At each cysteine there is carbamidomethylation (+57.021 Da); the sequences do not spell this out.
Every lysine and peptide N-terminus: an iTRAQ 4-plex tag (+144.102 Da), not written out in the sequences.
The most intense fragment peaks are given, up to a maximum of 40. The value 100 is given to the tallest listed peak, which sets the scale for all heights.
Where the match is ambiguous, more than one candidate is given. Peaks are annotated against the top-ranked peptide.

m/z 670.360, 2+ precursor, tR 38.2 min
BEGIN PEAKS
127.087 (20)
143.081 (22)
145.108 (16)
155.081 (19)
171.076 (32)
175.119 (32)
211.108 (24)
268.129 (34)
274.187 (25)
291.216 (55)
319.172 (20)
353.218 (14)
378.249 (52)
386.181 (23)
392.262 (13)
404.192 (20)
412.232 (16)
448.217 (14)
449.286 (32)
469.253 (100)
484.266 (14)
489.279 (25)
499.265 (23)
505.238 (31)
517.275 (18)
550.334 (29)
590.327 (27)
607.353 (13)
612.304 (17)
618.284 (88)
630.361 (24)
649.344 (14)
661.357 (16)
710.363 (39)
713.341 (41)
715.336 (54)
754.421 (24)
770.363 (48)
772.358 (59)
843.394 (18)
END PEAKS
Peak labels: {"291.22": "y1 +K", "378.25": "y2 +S", "449.29": "y3 +A", "550.33": "y4 +T", "710.36": "y5 +C", "412.23": "y6^2+ +I", "404.19": "b3 +N[Deamidated]GS", "517.28": "b4 +L", "630.36": "b5 +I", "274.19": "y1-NH3", "386.18": "b3-H2O", "499.27": "b4-H2O", "489.28": "a4", "661.36": "p-H2O^2+"}
ID: N[Deamidated]GSLICTASK, 95%
Calculated mass: 1338.7057 Da
Explained intensity: 33%
Measured neutral mass: 1338.705 Da

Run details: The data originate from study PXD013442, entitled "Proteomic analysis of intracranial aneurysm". Taxonomy: Homo sapiens. The sample: material: brain vessel tissue; groups in itraq mix: control and three intracranial aneurysm subgroups (pooled). The digesting enzyme was trypsin. Instrument: LTQ Orbitrap (fragmentation by HCD).